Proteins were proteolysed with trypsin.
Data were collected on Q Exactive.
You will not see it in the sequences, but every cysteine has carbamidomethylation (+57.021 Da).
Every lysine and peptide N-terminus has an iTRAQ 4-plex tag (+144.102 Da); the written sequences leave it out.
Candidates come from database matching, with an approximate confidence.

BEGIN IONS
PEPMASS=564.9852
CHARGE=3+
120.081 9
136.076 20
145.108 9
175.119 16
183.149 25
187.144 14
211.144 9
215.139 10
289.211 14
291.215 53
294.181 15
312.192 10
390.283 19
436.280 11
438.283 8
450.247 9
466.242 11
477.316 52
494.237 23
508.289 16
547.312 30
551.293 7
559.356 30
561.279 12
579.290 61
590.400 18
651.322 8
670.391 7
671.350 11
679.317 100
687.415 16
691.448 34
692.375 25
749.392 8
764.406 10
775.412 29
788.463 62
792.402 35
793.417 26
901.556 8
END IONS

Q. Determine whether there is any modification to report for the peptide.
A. No, none to report.

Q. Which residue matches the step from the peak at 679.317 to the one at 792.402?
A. Gap 113.085: leucine or isoleucine (L/I), residue mass 113.084.

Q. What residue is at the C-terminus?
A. R = arginine.

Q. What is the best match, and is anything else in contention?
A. EGYANLITQGTILR - 0.99

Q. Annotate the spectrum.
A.
* 679.317 = b(5)
* 788.463 = y(7)
* 792.402 = b(6)
* 559.356 = y(5)
* 494.237 = b(3)
* 136.076 = Imm-Y
* 687.415 = y(6)
* 175.119 = y(1)
* 466.242 = a(3)
* 764.406 = a(6)
* 145.108 = whole tag
* 651.322 = a(5)
* 670.391 = y(6)-17